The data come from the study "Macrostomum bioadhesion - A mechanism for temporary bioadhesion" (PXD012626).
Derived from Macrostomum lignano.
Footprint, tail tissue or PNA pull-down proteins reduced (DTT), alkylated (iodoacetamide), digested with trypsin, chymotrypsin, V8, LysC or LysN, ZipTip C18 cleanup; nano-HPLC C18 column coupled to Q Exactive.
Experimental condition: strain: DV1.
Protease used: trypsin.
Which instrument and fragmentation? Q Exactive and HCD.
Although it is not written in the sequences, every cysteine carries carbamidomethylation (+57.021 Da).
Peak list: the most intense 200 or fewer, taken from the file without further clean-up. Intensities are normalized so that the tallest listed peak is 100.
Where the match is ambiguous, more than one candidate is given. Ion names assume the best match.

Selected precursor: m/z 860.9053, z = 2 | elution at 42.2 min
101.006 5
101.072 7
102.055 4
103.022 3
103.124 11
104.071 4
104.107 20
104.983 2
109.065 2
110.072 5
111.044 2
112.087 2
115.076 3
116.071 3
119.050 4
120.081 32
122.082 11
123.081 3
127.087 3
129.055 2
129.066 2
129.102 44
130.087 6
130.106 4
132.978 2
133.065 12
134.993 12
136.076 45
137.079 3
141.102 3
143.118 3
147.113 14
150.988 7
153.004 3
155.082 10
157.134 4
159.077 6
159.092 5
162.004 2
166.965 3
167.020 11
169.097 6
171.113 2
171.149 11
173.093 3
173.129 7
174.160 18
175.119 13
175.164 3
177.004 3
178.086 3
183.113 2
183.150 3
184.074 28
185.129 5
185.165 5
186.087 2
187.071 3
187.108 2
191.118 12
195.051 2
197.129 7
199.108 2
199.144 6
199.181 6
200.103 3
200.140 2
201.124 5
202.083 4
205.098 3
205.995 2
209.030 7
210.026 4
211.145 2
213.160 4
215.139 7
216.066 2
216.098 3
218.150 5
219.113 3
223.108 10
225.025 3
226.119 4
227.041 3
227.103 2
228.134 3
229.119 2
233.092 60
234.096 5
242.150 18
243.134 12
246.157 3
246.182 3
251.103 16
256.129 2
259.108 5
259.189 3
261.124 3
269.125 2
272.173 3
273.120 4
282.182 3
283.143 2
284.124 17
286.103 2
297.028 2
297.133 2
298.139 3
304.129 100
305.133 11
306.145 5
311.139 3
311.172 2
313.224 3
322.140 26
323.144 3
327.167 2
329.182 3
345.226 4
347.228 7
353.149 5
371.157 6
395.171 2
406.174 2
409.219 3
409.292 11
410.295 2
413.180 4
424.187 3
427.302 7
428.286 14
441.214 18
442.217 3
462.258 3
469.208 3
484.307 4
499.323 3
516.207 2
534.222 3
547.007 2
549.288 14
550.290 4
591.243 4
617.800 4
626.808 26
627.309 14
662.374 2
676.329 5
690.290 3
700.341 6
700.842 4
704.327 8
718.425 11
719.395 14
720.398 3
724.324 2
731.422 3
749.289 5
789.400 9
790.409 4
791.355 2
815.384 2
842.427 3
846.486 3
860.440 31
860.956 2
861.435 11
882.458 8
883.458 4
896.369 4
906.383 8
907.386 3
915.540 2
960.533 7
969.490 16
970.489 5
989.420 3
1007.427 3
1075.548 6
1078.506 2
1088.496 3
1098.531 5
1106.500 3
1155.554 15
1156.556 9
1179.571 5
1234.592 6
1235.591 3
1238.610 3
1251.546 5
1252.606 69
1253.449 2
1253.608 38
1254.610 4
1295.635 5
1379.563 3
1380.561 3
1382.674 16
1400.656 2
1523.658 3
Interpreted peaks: 304.129 -> b3-H2O | 1252.606 -> y12 | 233.092 -> b2-H2O | 136.076 -> Imm-Y | 129.102 -> y1-H2O | 1253.608 -> y12 isotope | 120.081 -> Imm-F | 626.808 -> y12++ | 322.140 -> b3 | 441.214 -> a4 | 284.124 -> internal PGE | 969.490 -> y9 | 251.103 -> b2 | 1155.554 -> y11 | 719.395 -> y7 | 627.309 -> y12++ isotope | 147.113 -> y1 | 549.288 -> y5 | 191.118 -> internal AF-CO | 305.133 -> b3-H2O isotope | 223.108 -> a2 | 155.082 -> internal PG | 1156.556 -> y11 isotope | 882.458 -> y8 | 173.129 -> internal IS-CO | 347.228 -> y3 | 700.341 -> y13++ | 1234.592 -> y12-H2O | 130.087 -> y1-NH3 | 371.157 -> internal PGES | 159.077 -> internal SA | 201.124 -> internal IS | 970.489 -> y9 isotope | 1098.531 -> y10 | 306.145 -> internal SAF | 234.096 -> b2-H2O isotope | 102.055 -> Imm-E | 591.243 -> internal PGESYG | 700.842 -> y13++ isotope | 617.800 -> y12-H2O++ | 883.458 -> y8 isotope | 1254.610 -> y12 2nd isotope | 130.106 -> y1-H2O isotope | 550.290 -> y5 isotope | 469.208 -> b4 | 462.258 -> y4 | 534.222 -> internal PGESY | 323.144 -> b3 isotope | 1235.591 -> y12-H2O isotope | 187.071 -> internal GE | 143.118 -> internal GI-CO | 127.087 -> internal PG-CO | 442.217 -> a4 isotope | 720.398 -> y7 isotope | 219.113 -> internal AF | 246.182 -> y2 | 137.079 -> Imm-Y isotope | 171.113 -> internal GI | 662.374 -> y6 | 183.113 -> internal IS-H2O
Possible sequences:
* YSAFPGESYGISDTVK | secure, 99%
Mods: none | Mass error: -1.8 ppm | Matched intensity: 53% | Bonds covered: 14 of 15 | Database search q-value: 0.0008 | Protein match: SH3_10 domain-containing protein (A0A1I8HNL6) | Neutral mass: 1719.796 Da